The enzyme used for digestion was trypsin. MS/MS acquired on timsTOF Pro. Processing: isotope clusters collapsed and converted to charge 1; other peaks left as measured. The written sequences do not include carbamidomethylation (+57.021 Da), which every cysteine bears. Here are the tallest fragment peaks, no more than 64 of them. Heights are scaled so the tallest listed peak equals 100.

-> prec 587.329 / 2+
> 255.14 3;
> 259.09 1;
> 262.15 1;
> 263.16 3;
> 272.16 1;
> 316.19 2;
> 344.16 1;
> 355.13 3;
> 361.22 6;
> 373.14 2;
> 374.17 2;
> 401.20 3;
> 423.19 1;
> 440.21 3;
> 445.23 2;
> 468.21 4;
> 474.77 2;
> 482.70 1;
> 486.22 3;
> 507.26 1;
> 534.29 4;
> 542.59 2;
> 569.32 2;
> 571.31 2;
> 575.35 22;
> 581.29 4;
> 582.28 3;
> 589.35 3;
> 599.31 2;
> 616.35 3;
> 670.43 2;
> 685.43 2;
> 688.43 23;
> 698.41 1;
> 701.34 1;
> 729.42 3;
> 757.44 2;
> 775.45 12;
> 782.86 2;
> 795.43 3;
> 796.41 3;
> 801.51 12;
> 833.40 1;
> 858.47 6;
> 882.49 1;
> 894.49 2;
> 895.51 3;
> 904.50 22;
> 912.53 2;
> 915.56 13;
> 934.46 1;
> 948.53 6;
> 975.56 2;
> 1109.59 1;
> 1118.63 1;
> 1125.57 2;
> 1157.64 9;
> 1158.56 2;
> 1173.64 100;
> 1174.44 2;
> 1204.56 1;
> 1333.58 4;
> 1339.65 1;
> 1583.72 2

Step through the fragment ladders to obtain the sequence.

The neutral mass is 1172.643 Da for the 2+ precursor at m/z 587.329.

The y ladder begins at 19.018 (water plus a proton) and is read from the C-terminus:
y2 262.15: +243.13 = tentatively D + K, or R + S, order unknown
y3 361.22: +99.07 = V
y? 575.35: +214.13 = tentatively L/I + T, order unknown
y? 688.43: +113.08 = L/I
y? 801.51: +113.08 = L/I
y? 915.56: +114.05 = N
What is left from the last y ion to MH+: 258.09 = maybe E + E

b-ion series, N-terminus onward, starting at 1.007 (a proton):
b2 259.09: +258.08 = maybe E + E
b3 373.14: +114.05 = N
b4 486.22: +113.08 = L/I
b5 599.31: +113.09 = L/I

What the steps support is (258.08 Da)NLL(214.13 Da)V(243.13 Da); they leave the rest open. L stands for leucine or isoleucine, which have the same mass.

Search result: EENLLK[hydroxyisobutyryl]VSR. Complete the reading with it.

EE accounts for the 258.08 gap (calc. 258.085).
K[hydroxyisobutyryl] accounts for the 214.13 gap (calc. 214.132).
SR accounts for the 243.13 gap (calc. 243.133).
Peptide mass: 1172.640 Da (calculated).

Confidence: 90%
Matched peaks: b2 (259.09) | y2 (262.15) | b3-H2O (355.13) | y3 (361.22) | b3 (373.14) | b4-H2O (468.21) | b4 (486.22) | a5 (571.31) | y4 (575.35) | b5-H2O (581.29) | b5-NH3 (582.28) | b5 (599.31) | y5-H2O (670.43) | y5 (688.43) | b6-H2O (795.43) | b6-NH3 (796.41) | y6 (801.51) | b7-H2O (894.49) | y7 (915.56) | precursor (1173.64)